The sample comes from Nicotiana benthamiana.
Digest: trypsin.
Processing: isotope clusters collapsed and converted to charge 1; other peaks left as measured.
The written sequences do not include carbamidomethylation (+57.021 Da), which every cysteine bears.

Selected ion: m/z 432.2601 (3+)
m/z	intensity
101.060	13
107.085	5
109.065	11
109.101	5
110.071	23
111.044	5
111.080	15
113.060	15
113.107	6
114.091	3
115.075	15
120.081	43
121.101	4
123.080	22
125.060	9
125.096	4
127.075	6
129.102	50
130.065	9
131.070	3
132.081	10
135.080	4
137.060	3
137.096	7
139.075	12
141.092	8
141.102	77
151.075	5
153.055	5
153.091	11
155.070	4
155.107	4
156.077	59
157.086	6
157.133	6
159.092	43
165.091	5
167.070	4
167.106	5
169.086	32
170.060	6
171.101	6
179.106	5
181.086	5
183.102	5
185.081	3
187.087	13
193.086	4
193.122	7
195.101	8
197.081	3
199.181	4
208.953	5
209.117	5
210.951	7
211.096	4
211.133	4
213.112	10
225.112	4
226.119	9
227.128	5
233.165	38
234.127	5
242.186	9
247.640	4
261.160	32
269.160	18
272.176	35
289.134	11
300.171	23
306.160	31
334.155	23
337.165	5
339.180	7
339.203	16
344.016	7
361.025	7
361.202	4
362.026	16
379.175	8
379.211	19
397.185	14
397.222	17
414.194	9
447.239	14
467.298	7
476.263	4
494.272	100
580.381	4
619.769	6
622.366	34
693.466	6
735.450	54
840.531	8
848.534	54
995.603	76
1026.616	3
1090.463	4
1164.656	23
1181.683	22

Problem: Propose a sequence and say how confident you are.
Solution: {"IWFLLKPQLH": "99%"}

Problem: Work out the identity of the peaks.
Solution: {"110.07": "Imm-H", "120.08": "Imm-F", "156.08": "y1", "159.09": "Imm-W", "226.12": "internal PQ", "233.17": "internal FL-CO", "242.19": "internal LK", "247.64": "y4^2+", "261.16": "internal FL", "269.16": "y2", "272.18": "a2", "300.17": "b2", "306.16": "internal WF-CO", "334.16": "internal WF", "339.20": "internal PQL", "379.21": "y3-H2O", "397.22": "y3", "447.24": "b3", "467.30": "internal LKPQ", "476.26": "y4-H2O", "494.27": "y4", "622.37": "y5", "735.45": "y6", "848.53": "y7", "995.60": "y8", "1026.62": "b8", "1164.66": "y9-NH3", "1181.68": "y9"}

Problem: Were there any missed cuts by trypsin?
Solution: There are none.

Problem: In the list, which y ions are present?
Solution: y1, y2, y3, y4, y5, y6, y7, y8 and y9.

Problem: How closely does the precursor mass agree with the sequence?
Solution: Calculation gives m/z 432.2605, hence an error of -1.0 ppm.